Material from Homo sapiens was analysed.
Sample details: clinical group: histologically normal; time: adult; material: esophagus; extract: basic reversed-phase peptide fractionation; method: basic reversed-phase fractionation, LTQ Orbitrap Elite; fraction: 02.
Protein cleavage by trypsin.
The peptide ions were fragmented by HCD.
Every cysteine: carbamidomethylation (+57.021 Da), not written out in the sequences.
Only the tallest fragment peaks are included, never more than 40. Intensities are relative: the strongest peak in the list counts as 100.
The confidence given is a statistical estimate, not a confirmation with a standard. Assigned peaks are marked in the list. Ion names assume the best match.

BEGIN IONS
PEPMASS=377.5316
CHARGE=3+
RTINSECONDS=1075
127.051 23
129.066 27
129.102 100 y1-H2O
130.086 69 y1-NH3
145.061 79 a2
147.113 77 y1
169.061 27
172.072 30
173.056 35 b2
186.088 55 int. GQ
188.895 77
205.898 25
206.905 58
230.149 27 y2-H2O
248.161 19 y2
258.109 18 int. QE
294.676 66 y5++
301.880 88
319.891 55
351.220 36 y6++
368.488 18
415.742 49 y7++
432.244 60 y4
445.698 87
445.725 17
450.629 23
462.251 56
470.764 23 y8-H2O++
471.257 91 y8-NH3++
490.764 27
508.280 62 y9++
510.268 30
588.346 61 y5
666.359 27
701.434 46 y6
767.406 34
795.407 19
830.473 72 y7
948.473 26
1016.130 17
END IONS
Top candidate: N(deam)GQEIRPSTK, probability 98%
Modified residues: deamidation on N1
Mass error: +0.2 ppm
Bonds covered: 8 of 9
Protein: Myosin-binding protein C, slow-type (MYBPC1, Q00872)
Neutral mass: 1129.573 Da